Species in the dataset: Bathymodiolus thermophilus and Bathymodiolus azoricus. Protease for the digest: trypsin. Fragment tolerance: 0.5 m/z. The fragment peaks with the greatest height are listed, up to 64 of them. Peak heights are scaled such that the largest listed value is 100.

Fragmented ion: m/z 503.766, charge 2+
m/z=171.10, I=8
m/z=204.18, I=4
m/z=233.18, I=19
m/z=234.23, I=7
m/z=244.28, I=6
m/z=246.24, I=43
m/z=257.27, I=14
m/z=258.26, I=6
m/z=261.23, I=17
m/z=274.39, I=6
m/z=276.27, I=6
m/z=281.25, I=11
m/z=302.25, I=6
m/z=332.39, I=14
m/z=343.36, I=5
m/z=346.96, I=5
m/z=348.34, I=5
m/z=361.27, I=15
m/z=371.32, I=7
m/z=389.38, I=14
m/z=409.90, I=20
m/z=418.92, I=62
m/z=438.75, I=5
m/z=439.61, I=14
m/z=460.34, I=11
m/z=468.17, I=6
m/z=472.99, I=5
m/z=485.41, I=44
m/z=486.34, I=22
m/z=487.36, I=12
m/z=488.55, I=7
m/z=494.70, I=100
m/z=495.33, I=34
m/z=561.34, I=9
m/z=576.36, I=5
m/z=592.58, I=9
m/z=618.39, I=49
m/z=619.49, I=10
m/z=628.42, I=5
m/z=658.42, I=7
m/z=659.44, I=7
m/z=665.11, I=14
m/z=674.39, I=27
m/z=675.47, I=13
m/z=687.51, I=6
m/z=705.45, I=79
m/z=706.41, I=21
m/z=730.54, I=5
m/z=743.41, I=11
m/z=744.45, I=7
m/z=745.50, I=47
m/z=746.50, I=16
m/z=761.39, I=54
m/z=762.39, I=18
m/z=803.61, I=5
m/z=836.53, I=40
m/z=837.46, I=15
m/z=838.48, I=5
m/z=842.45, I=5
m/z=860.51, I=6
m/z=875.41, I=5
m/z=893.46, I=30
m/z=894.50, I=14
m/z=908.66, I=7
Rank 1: LGMSGTVDVK
Probability: 0.99
Formula: C42H75N11O15S | Calculated monoisotopic mass: 1005.5165 Da | Intensity explained: 61% | Bonds covered: 9 of 9 | Observed mass: 1005.517 Da
Assigned peaks: 171.10 is b2 | 246.24 is y2 | 281.25 is y5^2 | 302.25 is b3 | 361.27 is y3 | 371.32 is b4-H2O | 389.38 is b4 | 409.90 is y8-H2O^2 | 418.92 is y8^2 | 460.34 is y4 | 494.70 is precursor-H2O^2 | 561.34 is y5 | 618.39 is y6 | 619.49 is y6 13C | 628.42 is b7-H2O | 687.51 is y7-H2O | 705.45 is y7 | 706.41 is y7 13C | 743.41 is b8-H2O | 761.39 is b8 | 762.39 is b8 13C | 836.53 is y8 | 837.46 is y8 13C | 842.45 is b9-H2O | 860.51 is b9 | 875.41 is y9-H2O | 893.46 is y9 | 894.50 is y9 13C